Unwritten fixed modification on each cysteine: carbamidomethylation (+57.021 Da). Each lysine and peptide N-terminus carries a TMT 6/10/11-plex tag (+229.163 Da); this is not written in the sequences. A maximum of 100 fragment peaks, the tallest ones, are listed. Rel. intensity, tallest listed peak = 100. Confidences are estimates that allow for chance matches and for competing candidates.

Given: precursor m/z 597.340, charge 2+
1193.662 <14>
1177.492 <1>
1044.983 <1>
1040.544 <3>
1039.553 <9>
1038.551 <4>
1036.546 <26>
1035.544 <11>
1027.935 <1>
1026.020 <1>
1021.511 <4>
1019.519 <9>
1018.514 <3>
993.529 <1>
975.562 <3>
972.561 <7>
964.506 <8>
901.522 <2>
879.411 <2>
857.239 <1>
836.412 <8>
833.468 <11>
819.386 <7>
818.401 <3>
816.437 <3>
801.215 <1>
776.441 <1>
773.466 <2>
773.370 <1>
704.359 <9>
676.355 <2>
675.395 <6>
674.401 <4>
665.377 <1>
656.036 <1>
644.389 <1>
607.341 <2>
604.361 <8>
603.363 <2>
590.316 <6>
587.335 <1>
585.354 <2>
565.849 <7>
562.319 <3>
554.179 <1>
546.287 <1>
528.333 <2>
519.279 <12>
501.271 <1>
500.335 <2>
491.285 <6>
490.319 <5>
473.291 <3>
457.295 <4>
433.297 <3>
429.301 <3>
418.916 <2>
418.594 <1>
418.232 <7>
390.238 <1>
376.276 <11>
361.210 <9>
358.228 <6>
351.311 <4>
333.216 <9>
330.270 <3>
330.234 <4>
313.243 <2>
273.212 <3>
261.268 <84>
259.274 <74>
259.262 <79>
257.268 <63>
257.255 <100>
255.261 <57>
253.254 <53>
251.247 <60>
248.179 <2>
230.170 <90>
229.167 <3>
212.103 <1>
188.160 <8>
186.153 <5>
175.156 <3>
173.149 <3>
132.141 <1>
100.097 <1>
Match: MGTANNK, 0.90
PTMs: only the fixed ones
Elemental formula: C44[13C]8H90N12[15N]2O15S
Backbone bonds with an ion: 6 of 6
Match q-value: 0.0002
Fragment ions:
ion	m/z
intact tag	230.170
a1	333.216
b1	361.210
y1	376.276
a2	390.238
b2	418.232
y2-NH3	473.291
y2	490.319
a3	491.285
b3-H2O	501.271
b3	519.279
a4	562.319
y3-NH3	587.335
b4	590.316
y3	604.361
y4	675.395
b5	704.359
y5	776.441
y6-NH3	816.437
b6	818.401
y6	833.468
prec	1193.662

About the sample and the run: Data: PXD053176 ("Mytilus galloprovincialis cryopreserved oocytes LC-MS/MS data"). Organism(s): Mytilus galloprovincialis. Experimental condition: material: oocytes; multiplexed conditions: seawater control, DMSO 1.5 M, ethylene glycol 1.5 M, each cryoprotectant with flash freezing or monitored slow freezing; fraction: 6. Digestion was done with trypsin. The experiment used LTQ Orbitrap Elite as its mass spectrometer.